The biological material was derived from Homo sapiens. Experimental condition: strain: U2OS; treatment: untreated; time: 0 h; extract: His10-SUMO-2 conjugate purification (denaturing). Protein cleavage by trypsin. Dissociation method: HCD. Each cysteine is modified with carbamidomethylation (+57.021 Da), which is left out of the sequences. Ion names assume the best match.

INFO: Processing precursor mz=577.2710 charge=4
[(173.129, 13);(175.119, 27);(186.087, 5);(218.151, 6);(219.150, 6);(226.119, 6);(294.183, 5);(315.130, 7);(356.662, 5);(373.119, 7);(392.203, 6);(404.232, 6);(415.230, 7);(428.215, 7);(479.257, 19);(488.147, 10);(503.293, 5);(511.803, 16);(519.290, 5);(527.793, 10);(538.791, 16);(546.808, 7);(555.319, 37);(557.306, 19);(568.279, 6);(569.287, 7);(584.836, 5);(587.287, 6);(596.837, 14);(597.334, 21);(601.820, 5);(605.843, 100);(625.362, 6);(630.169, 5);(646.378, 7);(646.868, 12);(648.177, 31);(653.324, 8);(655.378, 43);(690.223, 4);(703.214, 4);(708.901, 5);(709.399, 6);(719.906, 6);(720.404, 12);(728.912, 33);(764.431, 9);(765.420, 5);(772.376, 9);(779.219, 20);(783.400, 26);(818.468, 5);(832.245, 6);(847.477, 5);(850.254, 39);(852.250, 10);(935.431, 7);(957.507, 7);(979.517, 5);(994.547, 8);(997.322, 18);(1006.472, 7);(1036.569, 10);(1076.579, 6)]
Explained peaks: {"y1": 175.119, "b3": 373.119, "y10³⁺": 404.232, "PDCD internal": 488.147, "y8-NH3²⁺": 503.293, "y8²⁺": 511.803, "y9-NH3²⁺": 546.808, "y9²⁺": 555.319, "y10-H2O²⁺": 596.837, "y10-NH3²⁺": 597.334, "y10²⁺": 605.843, "b5-H2O": 630.169, "y11-H2O²⁺": 646.378, "y11-NH3²⁺": 646.868, "b5": 648.177, "y11²⁺": 655.378, "PDCDMA internal": 690.223, "y12-H2O²⁺": 719.906, "y12-NH3²⁺": 720.404, "y12²⁺": 728.912, "y13²⁺": 764.431, "b6": 779.219, "b7-H2O": 832.245, "b7": 850.254, "b8": 997.322}
Sequence: CPDCDMAFVTSGELVRHRR
Certainty: 98%
Mods: only the fixed ones; Chemical formula: C94H152N32O30S3; Calculated monoisotopic mass: 2305.0514 Da; Precursor error: +1.5 ppm; Protein match: Transcriptional repressor CTCF (CTCF, P49711); Protein's organism: Homo sapiens